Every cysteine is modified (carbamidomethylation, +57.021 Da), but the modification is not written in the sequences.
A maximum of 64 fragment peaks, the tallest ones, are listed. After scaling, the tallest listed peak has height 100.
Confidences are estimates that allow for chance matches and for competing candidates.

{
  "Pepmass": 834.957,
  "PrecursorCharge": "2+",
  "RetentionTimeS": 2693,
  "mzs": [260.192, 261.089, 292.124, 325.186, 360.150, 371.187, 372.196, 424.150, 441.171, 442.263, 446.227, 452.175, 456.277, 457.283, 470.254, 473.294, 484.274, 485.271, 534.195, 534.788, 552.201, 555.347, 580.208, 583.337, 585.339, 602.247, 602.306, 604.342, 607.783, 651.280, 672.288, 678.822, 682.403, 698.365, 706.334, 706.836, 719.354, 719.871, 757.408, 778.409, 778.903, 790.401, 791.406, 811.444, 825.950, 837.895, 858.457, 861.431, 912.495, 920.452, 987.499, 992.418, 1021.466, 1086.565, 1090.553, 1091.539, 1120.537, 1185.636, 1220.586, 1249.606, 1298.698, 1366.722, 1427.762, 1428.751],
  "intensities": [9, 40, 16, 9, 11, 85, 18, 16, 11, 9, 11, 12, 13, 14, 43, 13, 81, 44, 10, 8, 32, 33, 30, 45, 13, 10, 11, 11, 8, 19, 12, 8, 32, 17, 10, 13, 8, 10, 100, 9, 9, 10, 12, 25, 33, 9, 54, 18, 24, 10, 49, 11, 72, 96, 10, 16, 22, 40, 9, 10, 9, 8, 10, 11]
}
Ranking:
- IQEIVVETPTLAAER (confidence 0.99)
Mods: none; Formula: C73H125N19O25; Cleavages seen: 9 of 14; Order not fixed by the main ion series: P9-L11, A12-R15
Annotated peaks:
b3: 371.187
y4: 446.227
a4: 456.277
internal QEIV: 470.254
b4: 484.274
y10-H2O 2+: 534.788
a5: 555.347
b5: 583.337
b6: 682.403
y7: 757.408
y14 2+: 778.409
b7: 811.444
p-H2O 2+: 825.950
y8: 858.457
b8: 912.495
y9: 987.499
y10: 1086.565
y11: 1185.636
y12: 1298.698
y13: 1427.762

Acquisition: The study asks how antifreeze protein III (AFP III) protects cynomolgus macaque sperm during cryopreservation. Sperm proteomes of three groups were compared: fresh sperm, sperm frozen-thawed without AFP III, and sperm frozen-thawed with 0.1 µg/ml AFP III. Conditions of this sample: organism: Macaca fascicularis; material: sperm. Enzyme: trypsin. Instrument | timsTOF Pro.